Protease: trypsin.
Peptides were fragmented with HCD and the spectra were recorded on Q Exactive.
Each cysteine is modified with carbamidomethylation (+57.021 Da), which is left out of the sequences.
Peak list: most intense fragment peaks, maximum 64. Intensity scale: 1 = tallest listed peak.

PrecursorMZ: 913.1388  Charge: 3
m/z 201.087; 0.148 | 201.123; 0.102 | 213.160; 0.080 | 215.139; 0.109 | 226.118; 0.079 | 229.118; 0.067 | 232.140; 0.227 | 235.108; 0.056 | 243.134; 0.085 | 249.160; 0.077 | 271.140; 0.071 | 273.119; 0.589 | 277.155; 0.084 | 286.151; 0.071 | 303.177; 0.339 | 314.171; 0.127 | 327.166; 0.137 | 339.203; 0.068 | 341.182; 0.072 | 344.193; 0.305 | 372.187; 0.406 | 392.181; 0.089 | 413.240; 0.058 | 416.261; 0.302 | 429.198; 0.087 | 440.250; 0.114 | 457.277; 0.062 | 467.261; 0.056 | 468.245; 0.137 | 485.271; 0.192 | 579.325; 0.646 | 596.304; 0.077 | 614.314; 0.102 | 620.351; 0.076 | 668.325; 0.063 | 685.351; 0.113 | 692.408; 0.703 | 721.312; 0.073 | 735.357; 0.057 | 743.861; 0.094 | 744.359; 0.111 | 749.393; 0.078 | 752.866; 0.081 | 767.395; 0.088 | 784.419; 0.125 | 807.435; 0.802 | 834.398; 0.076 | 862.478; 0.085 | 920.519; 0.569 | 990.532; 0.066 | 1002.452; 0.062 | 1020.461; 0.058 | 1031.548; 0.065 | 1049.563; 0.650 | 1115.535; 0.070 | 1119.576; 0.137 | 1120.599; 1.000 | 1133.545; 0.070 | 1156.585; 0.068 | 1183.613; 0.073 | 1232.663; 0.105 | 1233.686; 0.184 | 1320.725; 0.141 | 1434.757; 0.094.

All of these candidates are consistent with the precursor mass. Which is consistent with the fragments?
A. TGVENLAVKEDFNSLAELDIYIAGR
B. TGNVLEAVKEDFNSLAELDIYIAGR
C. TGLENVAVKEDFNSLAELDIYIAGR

B, i.e. TGNVLEAVKEDFNSLAELDIYIAGR. The counts of b and y ions that match are 17 for A, 21 for B and 17 for C.

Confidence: 0.99
Identified fragments: int(EA) (201.087) | int(SL) (201.123) | int(VL) (213.160) | int(LE-CO) (215.139) | int(LD) (229.118) | y2 (232.140) | int(LE) (243.134) | int(IY-CO) (249.160) | int(GNV) (271.140) | b3 (273.119) | int(IY) (277.155) | y3-NH3 (286.151) | y3 (303.177) | int(LEA) (314.171) | a4 (344.193) | b4 (372.187) | int(DIY) (392.181) | int(VLEA) (413.240) | y4 (416.261) | int(AELD) (429.198) | a5 (457.277) | b5-H2O (467.261) | b5-NH3 (468.245) | b5 (485.271) | y5 (579.325) | b6-H2O (596.304) | b6 (614.314) | b7-NH3 (668.325) | b7 (685.351) | y6 (692.408) | b14-H2O^2 (743.861) | b14-NH3^2 (744.359) | b14^2 (752.866) | b8-NH3 (767.395) | b8 (784.419) | y7 (807.435) | y8 (920.519) | y9-H2O (1031.548) | y9 (1049.563) | y10 (1120.599) | b11 (1156.585) | y21^2 (1183.613) | y11 (1233.686) | y12 (1320.725) | y13 (1434.757)